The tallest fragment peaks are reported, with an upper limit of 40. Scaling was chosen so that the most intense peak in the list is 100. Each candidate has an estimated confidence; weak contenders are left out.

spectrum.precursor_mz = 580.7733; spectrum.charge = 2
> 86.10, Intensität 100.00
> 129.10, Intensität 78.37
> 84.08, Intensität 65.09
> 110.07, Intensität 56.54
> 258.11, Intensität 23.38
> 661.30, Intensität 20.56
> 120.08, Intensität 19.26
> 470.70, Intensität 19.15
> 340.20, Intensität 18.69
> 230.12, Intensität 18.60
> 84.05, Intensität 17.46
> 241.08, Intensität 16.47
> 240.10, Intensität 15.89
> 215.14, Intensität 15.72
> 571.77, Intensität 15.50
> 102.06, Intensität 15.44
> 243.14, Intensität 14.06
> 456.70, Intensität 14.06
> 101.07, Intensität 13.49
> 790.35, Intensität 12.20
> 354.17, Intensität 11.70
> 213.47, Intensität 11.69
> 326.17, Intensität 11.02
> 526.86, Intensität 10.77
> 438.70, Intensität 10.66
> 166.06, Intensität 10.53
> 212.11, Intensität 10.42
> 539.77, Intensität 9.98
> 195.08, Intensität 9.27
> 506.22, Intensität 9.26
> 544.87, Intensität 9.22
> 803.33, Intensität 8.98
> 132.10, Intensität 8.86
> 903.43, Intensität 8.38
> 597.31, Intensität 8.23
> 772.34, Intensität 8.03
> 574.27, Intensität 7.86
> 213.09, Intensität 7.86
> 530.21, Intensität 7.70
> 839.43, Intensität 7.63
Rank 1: QEIESSM[Oxidation]HAL, 0.99
Molecular formula: C47H77N13O19S | Monoisotopic mass: 1159.5179 Da | Bond coverage: 6 of 9 | Protein match: Intron Large complex component GCFC2 (GCFC2, P16383) | Position in protein: 345-354 | Organism: Homo sapiens | Observed mass: 1159.532 Da | Order not fixed by the main ion series: Q1-E2, S6-M7, H8-A9
Peak assignments:
> 86.10, Intensität 100.00 = immonium L/I
> 129.10, Intensität 78.37 = ?
> 84.08, Intensität 65.09 = ?
> 110.07, Intensität 56.54 = immonium H
> 258.11, Intensität 23.38 = b(2)
> 661.30, Intensität 20.56 = y(6)
> 120.08, Intensität 19.26 = ?
> 470.70, Intensität 19.15 = b(8)-H2O^2
> 340.20, Intensität 18.69 = y(3)
> 230.12, Intensität 18.60 = a(2)
> 84.05, Intensität 17.46 = immonium E-H2O
> 241.08, Intensität 16.47 = b(2)-NH3
> 240.10, Intensität 15.89 = b(2)-H2O
> 215.14, Intensität 15.72 = int(EI-CO)
> 571.77, Intensität 15.50 = precursor-H2O^2
> 102.06, Intensität 15.44 = immonium E
> 243.14, Intensität 14.06 = int(EI)
> 456.70, Intensität 14.06 = ?
> 101.07, Intensität 13.49 = a(1)
> 790.35, Intensität 12.20 = y(7)
> 354.17, Intensität 11.70 = b(3)-NH3
> 213.47, Intensität 11.69 = ?
> 326.17, Intensität 11.02 = ?
> 526.86, Intensität 10.77 = ?
> 438.70, Intensität 10.66 = ?
> 166.06, Intensität 10.53 = ?
> 212.11, Intensität 10.42 = ?
> 539.77, Intensität 9.98 = ?
> 195.08, Intensität 9.27 = ?
> 506.22, Intensität 9.26 = b(9)-H2O^2
> 544.87, Intensität 9.22 = ?
> 803.33, Intensität 8.98 = b(7)-H2O
> 132.10, Intensität 8.86 = y(1)
> 903.43, Intensität 8.38 = y(8)
> 597.31, Intensität 8.23 = y(6)-CH4SO
> 772.34, Intensität 8.03 = y(7)-H2O
> 574.27, Intensität 7.86 = y(5)
> 213.09, Intensität 7.86 = ?
> 530.21, Intensität 7.70 = ?
> 839.43, Intensität 7.63 = y(8)-CH4SO

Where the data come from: In terms of species, the sample is from Homo sapiens. Recorded for this sample: strain: HAP1; material: cultured cells; extract: HLA class I immunopeptides (W6/32 immunoprecipitation). The analysis was done without digesting the sample with a protease. Tandem mass spectra were obtained on Q Exactive HF by means of HCD fragmentation.